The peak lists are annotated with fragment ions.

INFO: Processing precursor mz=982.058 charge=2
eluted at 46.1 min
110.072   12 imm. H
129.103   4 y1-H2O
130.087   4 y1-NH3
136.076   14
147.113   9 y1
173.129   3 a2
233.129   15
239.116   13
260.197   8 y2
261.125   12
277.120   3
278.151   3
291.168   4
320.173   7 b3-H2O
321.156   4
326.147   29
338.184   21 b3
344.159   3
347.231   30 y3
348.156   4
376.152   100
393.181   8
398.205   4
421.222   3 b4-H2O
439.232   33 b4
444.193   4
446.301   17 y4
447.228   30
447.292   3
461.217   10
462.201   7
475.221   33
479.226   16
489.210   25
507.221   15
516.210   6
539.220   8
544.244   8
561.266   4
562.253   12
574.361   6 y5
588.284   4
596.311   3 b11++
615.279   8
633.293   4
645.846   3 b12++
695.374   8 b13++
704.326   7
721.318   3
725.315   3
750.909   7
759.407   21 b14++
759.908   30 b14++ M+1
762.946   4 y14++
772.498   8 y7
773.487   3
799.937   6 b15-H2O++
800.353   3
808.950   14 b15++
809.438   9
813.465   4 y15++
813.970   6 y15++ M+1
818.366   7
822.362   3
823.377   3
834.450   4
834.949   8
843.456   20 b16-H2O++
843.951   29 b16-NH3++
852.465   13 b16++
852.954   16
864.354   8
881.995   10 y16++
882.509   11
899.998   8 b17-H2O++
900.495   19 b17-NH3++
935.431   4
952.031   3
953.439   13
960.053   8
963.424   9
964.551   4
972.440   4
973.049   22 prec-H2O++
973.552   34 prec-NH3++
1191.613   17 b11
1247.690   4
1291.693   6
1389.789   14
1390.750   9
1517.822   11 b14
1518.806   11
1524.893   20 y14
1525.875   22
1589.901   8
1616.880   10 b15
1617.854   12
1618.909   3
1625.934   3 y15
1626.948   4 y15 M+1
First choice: SLHTPSLRPSDVVQVSLK (0.99)
Modifications: none | Bond coverage: 10 of 17 | Source protein: Protein-glutamine gamma-glutamyltransferase 5 (TGM5, O43548) | Organism: Homo sapiens | Measured neutral mass: 1962.101 Da | Residues the ladder does not order: S1-L2, P5-D11

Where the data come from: Species sampled: Homo sapiens. The sample was digested using trypsin. The method of fragmentation was HCD.